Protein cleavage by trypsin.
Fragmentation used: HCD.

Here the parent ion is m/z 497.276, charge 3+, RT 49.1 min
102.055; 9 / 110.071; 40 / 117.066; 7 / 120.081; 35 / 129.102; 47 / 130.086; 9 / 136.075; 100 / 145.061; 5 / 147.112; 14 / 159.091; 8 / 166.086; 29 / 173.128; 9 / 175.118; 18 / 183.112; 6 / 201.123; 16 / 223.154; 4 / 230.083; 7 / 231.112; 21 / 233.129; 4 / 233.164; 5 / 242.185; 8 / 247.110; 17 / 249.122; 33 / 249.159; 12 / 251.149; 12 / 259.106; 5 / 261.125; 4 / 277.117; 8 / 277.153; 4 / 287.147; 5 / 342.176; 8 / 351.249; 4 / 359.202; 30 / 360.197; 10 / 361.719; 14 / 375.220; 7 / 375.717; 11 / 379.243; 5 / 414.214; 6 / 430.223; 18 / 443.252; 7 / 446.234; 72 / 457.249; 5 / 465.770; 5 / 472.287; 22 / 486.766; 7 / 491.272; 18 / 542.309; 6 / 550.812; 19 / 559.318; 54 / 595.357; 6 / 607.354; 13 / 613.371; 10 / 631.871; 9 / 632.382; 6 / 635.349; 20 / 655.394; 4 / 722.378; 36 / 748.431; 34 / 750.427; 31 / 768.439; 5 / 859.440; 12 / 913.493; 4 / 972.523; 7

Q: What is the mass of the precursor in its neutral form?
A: Neutral mass: 1488.806 Da; formula: (m/z − 1.00728) × 3.

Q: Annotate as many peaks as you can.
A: [(102.06, "a_1"), (110.07, "Imm-H"), (120.08, "Imm-F"), (136.08, "Imm-Y"), (173.13, "internal LS-CO"), (175.12, "y_1"), (183.11, "internal LS-H2O"), (201.12, "internal LS"), (223.15, "internal LH-CO"), (242.19, "internal IK"), (249.12, "a_2"), (249.16, "internal YL-CO"), (251.15, "internal LH"), (259.11, "b_2-H2O"), (277.12, "b_2"), (277.15, "internal YL"), (342.18, "y_3-NH3"), (359.20, "y_3"), (375.72, "b_6-H2O^2+"), (379.24, "internal KLH"), (414.21, "internal LHY"), (430.22, "y_7^2+"), (446.23, "y_4"), (457.25, "b_7-H2O^2+"), (486.77, "y_8^2+"), (491.27, "p-H2O^3+"), (542.31, "internal KLHY"), (550.81, "y_9^2+"), (559.32, "y_5"), (607.35, "y_10^2+"), (613.37, "b_5-H2O"), (722.38, "y_6"), (750.43, "b_6-H2O"), (768.44, "b_6"), (859.44, "y_7"), (913.49, "b_7-H2O"), (972.52, "y_8")]

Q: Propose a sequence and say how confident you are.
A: EFIKLHYLSPSR
Probability correct: 99%